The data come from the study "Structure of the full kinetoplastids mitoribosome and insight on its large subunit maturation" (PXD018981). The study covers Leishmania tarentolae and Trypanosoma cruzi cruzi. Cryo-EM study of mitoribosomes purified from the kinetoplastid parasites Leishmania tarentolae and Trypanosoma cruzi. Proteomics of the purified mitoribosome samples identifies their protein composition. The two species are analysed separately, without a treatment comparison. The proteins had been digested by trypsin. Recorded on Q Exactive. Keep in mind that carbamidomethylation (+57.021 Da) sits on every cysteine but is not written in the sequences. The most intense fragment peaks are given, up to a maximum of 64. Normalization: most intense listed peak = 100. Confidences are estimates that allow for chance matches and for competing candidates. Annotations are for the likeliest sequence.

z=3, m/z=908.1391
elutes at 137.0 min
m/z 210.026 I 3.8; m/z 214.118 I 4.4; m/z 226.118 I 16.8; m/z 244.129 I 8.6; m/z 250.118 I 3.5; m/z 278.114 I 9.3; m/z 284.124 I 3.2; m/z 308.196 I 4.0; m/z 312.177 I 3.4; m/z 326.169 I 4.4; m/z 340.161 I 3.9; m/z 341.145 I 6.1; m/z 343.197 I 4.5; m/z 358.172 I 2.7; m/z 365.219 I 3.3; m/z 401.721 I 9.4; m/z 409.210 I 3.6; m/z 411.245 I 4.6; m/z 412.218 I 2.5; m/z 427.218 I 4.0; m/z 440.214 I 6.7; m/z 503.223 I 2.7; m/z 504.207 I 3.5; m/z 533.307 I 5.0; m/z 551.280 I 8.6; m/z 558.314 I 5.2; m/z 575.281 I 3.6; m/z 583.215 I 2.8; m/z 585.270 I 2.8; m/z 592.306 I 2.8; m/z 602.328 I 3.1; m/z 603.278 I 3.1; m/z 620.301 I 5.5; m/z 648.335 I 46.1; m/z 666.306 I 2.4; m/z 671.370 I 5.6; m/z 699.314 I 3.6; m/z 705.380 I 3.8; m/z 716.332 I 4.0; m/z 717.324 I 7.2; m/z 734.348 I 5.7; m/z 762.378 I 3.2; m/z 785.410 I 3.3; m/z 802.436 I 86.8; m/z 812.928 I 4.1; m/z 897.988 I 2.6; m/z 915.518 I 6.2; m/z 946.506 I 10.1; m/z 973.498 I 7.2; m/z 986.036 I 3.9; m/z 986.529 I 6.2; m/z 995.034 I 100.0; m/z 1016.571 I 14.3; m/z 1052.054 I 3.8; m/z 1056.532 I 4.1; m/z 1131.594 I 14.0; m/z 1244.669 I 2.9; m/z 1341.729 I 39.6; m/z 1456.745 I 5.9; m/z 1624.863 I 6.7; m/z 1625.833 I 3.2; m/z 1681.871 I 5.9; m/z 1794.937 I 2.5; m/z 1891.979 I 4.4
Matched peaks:
214.118  VN internal
226.118  b3-H2O
244.129  b3
250.118  NY-CO internal
278.114  NY internal
284.124  PAD internal
308.196  PPL internal
312.177  y2
326.169  DPL internal
341.145  GPAD internal
343.197  b4
365.219  PPLG internal
401.721  y6²⁺
411.245  y3
427.218  PLDT internal
440.214  b5-NH3
533.307  PPLGPA internal
551.280  PLGPAD internal
558.314  y4
592.306  a6
603.278  b6-NH3
620.301  b6
671.370  y11²⁺
705.380  y5
716.332  b7-H2O
717.324  b7-NH3
734.348  b7
785.410  y6-NH3
802.436  y6
812.928  y14²⁺
897.988  y16²⁺
915.518  y7
946.506  y17²⁺
986.036  y18-H2O²⁺
986.529  y18-NH3²⁺
995.034  y18²⁺
1016.571  y8
1052.054  y19²⁺
1131.594  y9
1244.669  y10
1341.729  y11
1456.745  y12
1624.863  y14
1681.871  y15
1794.937  y16
Peptide: GSVVNYNPPLGPADPLDTIPFFVHR
Probability: 99%
Modifications: none
Molecular formula: C127H188N32O35
Explained intensity: 81%
Cleavages seen: 19 of 24
Stretches of unproven order: G1-V3, N5-Y6, P12-A13, H24-R25